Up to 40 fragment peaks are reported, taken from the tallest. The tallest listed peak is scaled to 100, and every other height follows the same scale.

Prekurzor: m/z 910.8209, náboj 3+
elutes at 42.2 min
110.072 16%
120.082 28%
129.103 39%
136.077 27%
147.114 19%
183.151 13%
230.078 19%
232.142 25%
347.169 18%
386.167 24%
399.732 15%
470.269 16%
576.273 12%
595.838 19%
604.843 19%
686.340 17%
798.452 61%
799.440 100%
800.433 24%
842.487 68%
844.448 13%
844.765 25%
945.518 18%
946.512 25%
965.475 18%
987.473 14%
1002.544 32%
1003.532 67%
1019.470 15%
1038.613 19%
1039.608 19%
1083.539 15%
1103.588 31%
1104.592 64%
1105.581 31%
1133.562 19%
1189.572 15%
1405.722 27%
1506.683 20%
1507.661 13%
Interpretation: KMLVEAGLPVTSVSDVTGFPEILN[Deamidated]GR (0.90)
Modifications: deamidation on N24; Monoisotopic mass: 2729.4310 Da; Share of listed intensity explained: 46%; Bonds covered: 10 of 25; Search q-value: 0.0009; Protein match: IMP cyclohydrolase (C3Y92_19350, A0A4P6HUU4); Residues: 41-66; Measured neutral mass: 2729.441 Da
Fragment annotation: [(120.082, "imm(F)"), (232.142, "y2"), (347.169, "y3"), (470.269, "b9++"), (604.843, "b12-H2O++"), (799.440, "y7"), (842.487, "b8"), (946.512, "y8"), (1003.532, "y9"), (1038.613, "b10"), (1039.608, "b10 isotope"), (1104.592, "y10"), (1405.722, "y13")]

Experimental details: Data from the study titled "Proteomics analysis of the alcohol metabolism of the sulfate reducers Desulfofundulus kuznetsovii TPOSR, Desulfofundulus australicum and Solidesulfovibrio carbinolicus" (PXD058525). Recorded for this sample: material: cells; genotype: wild type; treatment: electron donor: methanol; dose: 20 mM; medium: sulfate basal medium with cobalt and vitamin B12; time: mid-exponential phase. Enzyme used for proteolysis: trypsin. The peptide ions were fragmented by HCD; the mass spectrometer was Orbitrap Exploris 480.